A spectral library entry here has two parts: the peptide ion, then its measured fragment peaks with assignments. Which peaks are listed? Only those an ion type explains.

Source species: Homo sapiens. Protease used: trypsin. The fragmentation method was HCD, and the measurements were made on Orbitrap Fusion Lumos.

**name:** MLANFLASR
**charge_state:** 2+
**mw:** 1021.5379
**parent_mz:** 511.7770
120.0810,10 (imm F); 217.1345,6 (a2); 245.1283,26 (b2); 288.1712,25 (a3); 298.1552,18 (b3-H2O)
315.1812,8 (y3-H2O); 316.1650,23 (b3); 333.1915,100 (y3); 412.1974,22 (b4-H2O); 430.2096,9 (b4)
437.2544,12 (y8-H2O++); 503.2631,72 (prec-NH3++); 662.3647,11 (a6); 673.3346,62 (b6-NH3); 690.3611,38 (b6)
831.4186,6 (b8-NH3); 848.4449,7 (b8)
END
Confidence: good

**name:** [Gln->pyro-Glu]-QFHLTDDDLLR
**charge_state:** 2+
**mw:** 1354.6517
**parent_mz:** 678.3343
110.0714,66 (imm H); 120.0809,100 (imm F); 175.1190,57 (y1); 231.1139,25 (a2); 368.1722,25 (a3)
396.1666,65 (b3); 401.2873,17 (y3); 516.3108,12 (y4); 549.2810,11 (y9++); 631.3362,19 (y5)
746.3696,15 (y6); 847.4156,58 (y7); 960.4987,40 (y8)
END
Confidence: firm